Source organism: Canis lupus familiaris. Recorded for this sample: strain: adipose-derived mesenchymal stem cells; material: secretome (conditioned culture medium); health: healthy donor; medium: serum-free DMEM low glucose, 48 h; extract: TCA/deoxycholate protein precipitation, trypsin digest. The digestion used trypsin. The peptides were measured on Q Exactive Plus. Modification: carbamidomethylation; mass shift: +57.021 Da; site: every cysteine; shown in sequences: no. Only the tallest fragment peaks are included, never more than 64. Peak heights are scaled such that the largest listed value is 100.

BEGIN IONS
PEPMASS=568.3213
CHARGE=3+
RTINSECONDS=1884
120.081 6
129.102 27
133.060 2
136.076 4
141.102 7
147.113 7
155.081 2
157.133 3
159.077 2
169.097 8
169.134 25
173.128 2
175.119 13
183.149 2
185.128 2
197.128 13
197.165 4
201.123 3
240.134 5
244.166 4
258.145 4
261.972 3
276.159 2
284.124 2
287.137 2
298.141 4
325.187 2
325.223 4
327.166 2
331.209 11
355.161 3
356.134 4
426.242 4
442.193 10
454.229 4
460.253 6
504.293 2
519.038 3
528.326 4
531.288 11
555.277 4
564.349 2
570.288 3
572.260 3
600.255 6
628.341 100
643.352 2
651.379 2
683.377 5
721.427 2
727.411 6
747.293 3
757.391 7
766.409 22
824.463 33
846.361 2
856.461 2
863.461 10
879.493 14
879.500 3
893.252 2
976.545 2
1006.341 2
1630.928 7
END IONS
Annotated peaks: 141.102: int(PA-CO); 159.077: int(AS); 169.097: int(PA); 169.134: a2; 175.119: y1; 197.128: b2; 240.134: int(PAA); 298.141: int(PAE); 325.223: b3; 327.166: int(PAAS); 331.209: y3; 355.161: int(PAEG); 442.193: int(PAASD); 454.229: int(PAEGV); 460.253: y4; 531.288: y5; 555.277: int(PAASDL); 564.349: b6; 628.341: y6; 651.379: b7; 727.411: y7; 766.409: b8; 824.463: y8; 879.493: b9; 976.545: b10
Peptide: PVKPAASDLPVPAEGVR
Est. probability: 99%
Monoisotopic mass: 1701.9414 Da; Precursor mass error: +0.4 ppm; Explained intensity: 66%; Bonds covered: 12 of 16; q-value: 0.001; Neutral mass: 1701.942 Da; Order not fixed by the main ion series: P1-V2, P4-A6, G15-V16